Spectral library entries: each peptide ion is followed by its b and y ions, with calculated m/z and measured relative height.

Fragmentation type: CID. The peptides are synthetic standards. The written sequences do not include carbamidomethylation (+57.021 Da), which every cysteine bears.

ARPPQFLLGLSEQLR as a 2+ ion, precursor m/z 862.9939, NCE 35
288.203		11 = y2
325.198		2 = b3
416.262		132 = y3
422.251		2 = b4
458.267		12 = y8^2+
462.277		7 = b8^2+
490.787		17 = b9^2+
545.304		29 = y4
547.329		16 = b10^2+
550.310		27 = b5
588.343		1 = y10^2+
590.846		24 = b11^2+
632.336		69 = y5
652.372		21 = y11^2+
655.367		9 = b12^2+
697.378		72 = b6
700.898		45 = y12^2+
719.396		40 = b13^2+
745.420		34 = y6
749.425		999 = y13^2+
775.938		62 = b14^2+
802.442		185 = y7
810.462		83 = b7
827.475		31 = y14^2+
915.526		155 = y8
923.546		148 = b8
980.568		62 = b9
1028.610		130 = y9
1093.652		137 = b10
1175.678		139 = y10
1180.684		49 = b11
1303.737		38 = y11
1309.726		271 = b12
1400.790		86 = y12
1437.785		80 = b13
1497.842		912 = y13
1550.869		135 = b14

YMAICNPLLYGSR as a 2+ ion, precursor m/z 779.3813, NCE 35
262.151		9 = y2
295.111		157 = b2
319.172		183 = y3
366.148		266 = b3
403.232		5 = y7^2+
460.253		4 = y8^2+
479.232		116 = b4
482.236		428 = y4
540.269		71 = y9^2+
595.320		160 = y5
596.811		70 = y10^2+
632.329		237 = y11^2+
639.263		90 = b5
697.850		53 = y12^2+
708.404		33 = y6
753.306		108 = b6
805.457		460 = y7
850.359		15 = b7
919.500		426 = y8
963.443		77 = b8
1076.527		196 = b9
1079.530		999 = y9
1192.614		310 = y10
1239.590		156 = b10
1263.651		310 = y11
1296.612		14 = b11
1383.644		22 = b12
1394.692		6 = y12

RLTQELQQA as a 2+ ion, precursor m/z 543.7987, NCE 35
218.114		182 = y2
270.192		29 = b2
314.674		9 = b5^2+
346.172		105 = y3
371.216		128 = b6^2+
371.240		128 = b3
435.246		191 = b7^2+
459.256		62 = y4
499.275		999 = b8^2+
499.299		999 = b4
588.299		47 = y5
628.341		121 = b5
716.357		20 = y6
741.425		343 = b6
817.405		16 = y7
869.484		607 = b7
997.543		2 = b8

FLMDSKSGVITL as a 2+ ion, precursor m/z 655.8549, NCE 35
233.150		349 = y2
261.160		219 = b2
346.234		78 = y3
392.200		41 = b3
402.745		1 = y8^2+
445.302		14 = y4
460.258		105 = y9^2+
483.242		43 = b9^2+
502.324		10 = y5
507.227		86 = b4
539.784		86 = b10^2+
582.321		146 = y11^2+
589.356		193 = y6
590.308		999 = b11^2+
594.259		104 = b5
717.451		31 = y7
722.354		59 = b6
804.483		62 = y8
809.386		10 = b7
866.408		22 = b8
919.509		188 = y9
965.476		627 = b9
1050.550		444 = y10
1078.560		367 = b10
1163.634		9 = y11
1179.608		7 = b11

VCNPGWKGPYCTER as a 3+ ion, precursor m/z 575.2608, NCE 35
175.119		5 = y1
203.108		1 = y3^2+
260.106		137 = b2
283.124		14 = y4^2+
304.162		1 = y2
364.655		2 = y5^2+
374.149		49 = b3
405.209		7 = y3
413.182		12 = y6^2+
441.692		40 = y7^2+
450.213		5 = b8^2+
471.202		6 = b4
498.740		4 = b9^2+
505.740		27 = y8^2+
528.224		3 = b5
565.240		15 = y4
580.271		1 = b10^2+
598.779		27 = y9^2+
627.290		49 = y10^2+
660.287		5 = b11^2+
675.817		708 = y11^2+
710.810		4 = b12^2+
714.303		13 = b6
728.303		12 = y5
732.838		999 = y12^2+
775.332		5 = b13^2+
812.853		128 = y13^2+
825.356		15 = y6
842.398		8 = b7
882.377		40 = y7
899.419		43 = b8
996.472		1 = b9
1010.472		3 = y8
1196.552		1 = y9
1253.573		1 = y10
1319.566		1 = b11

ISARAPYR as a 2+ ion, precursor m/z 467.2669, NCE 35
175.119		541 = y1
201.123		96 = b2
250.153		11 = b5^2+
253.640		7 = y4^2+
272.160		13 = b3
331.690		74 = y5^2+
338.182		40 = y2
367.209		275 = y6^2+
380.211		52 = b7^2+
410.725		157 = y7^2+
428.262		346 = b4
435.235		533 = y3
499.299		134 = b5
506.272		573 = y4
596.352		30 = b6
662.373		11 = y5
733.410		32 = y6
759.415		999 = b7
820.442		22 = y7

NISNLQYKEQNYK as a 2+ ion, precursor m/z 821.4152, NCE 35
310.176		58 = y2
315.166		48 = b3
405.211		5 = y6^2+
424.219		80 = y3
429.209		26 = b4
481.259		4 = b8^2+
542.293		149 = b5
550.772		7 = y8^2+
552.278		120 = y4
607.314		41 = y9^2+
664.336		137 = y10^2+
666.831		17 = b11^2+
670.352		85 = b6
681.320		295 = y5
707.852		999 = y11^2+
748.362		75 = b12^2+
764.394		137 = y12^2+
809.415		262 = y6
833.415		43 = b7
961.510		31 = b8
972.479		443 = y7
1090.553		132 = b9
1100.537		253 = y8
1213.621		149 = y9
1218.611		96 = b10
1327.664		83 = y10
1332.654		79 = b11
1414.696		240 = y11
1495.718		44 = b12

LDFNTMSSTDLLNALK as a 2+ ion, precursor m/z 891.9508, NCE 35
260.197		9 = y2
331.234		50 = y3
376.187		18 = b3
444.263		9 = y8^2+
445.277		190 = y4
490.230		44 = b4
531.295		6 = y10^2+
558.361		132 = y5
591.277		119 = b5
647.340		19 = y12^2+
671.445		141 = y6
704.361		184 = y13^2+
722.318		198 = b6
777.895		164 = y14^2+
786.472		188 = y7
809.350		49 = b7
835.409		50 = y15^2+
887.520		3 = y8
896.382		3 = b8
974.552		391 = y9
997.430		22 = b9
1061.584		999 = y10
1112.456		67 = b10
1192.624		504 = y11
1225.541		61 = b11
1293.672		214 = y12
1338.625		110 = b12
1407.715		96 = y13
1452.667		32 = b13
1523.705		70 = b14
1554.783		10 = y14
1636.789		80 = b15
1669.810		2 = y15

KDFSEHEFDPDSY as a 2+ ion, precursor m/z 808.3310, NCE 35
244.129		9 = b2
269.113		32 = y2
384.140		13 = y3
391.198		10 = b3
437.190		7 = b7^2+
478.230		9 = b4
481.193		537 = y4
510.725		13 = b8^2+
568.238		136 = b9^2+
596.220		116 = y5
607.272		67 = b5
613.236		5 = y10^2+
616.765		12 = b10^2+
674.278		443 = b11^2+
717.794		480 = b12^2+
743.288		49 = y6
744.284		176 = y12^2+
744.331		176 = b6
872.331		39 = y7
873.374		146 = b7
1009.390		94 = y8
1020.442		191 = b8
1135.469		999 = b9
1138.432		26 = y9
1225.464		20 = y10
1232.522		6 = b10
1347.549		35 = b11
1372.533		31 = y11
1434.581		1 = b12
1487.560		33 = y12

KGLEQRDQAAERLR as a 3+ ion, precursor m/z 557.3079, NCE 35
175.119		43 = y1
186.124		4 = b2
222.656		87 = y3^2+
278.658		5 = b5^2+
288.203		41 = y2
299.208		9 = b3
322.696		21 = y5^2+
358.214		28 = y6^2+
414.222		477 = b7^2+
422.243		999 = y7^2+
428.250		61 = b4
444.304		42 = y3
478.251		31 = b8^2+
479.757		93 = y8^2+
513.770		36 = b9^2+
549.289		11 = b10^2+
556.309		4 = b5
557.807		2 = y9^2+
573.347		24 = y4
613.810		93 = b11^2+
621.837		167 = y10^2+
644.384		45 = y5
686.358		72 = y11^2+
691.860		111 = b12^2+
712.410		56 = b6
715.421		29 = y6
742.900		72 = y12^2+
748.402		154 = b13^2+
771.411		359 = y13^2+
827.437		483 = b7
843.480		49 = y7
955.496		8 = b8
958.506		20 = y8
1026.533		4 = b9
1097.570		3 = b10
1114.608		1 = y9
1226.612		30 = b11
1371.709		1 = y11

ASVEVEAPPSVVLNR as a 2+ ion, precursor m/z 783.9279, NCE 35
258.145		3 = b3
289.162		6 = y2
387.187		19 = b4
402.246		25 = y3
441.264		16 = y8^2+
486.256		36 = b5
501.314		46 = y4
541.304		2 = y10^2+
590.838		6 = y11^2+
600.383		9 = y5
615.298		66 = b6
655.359		16 = y12^2+
686.336		316 = b7
687.415		45 = y6
704.893		17 = y13^2+
748.409		6 = y14^2+
881.520		999 = y8
952.557		213 = y9
967.473		6 = b10
1066.542		29 = b11
1081.600		171 = y10
1165.610		24 = b12
1180.668		43 = y11
1278.694		16 = b13
1309.711		6 = y12
1392.737		9 = b14
1408.779		1 = y13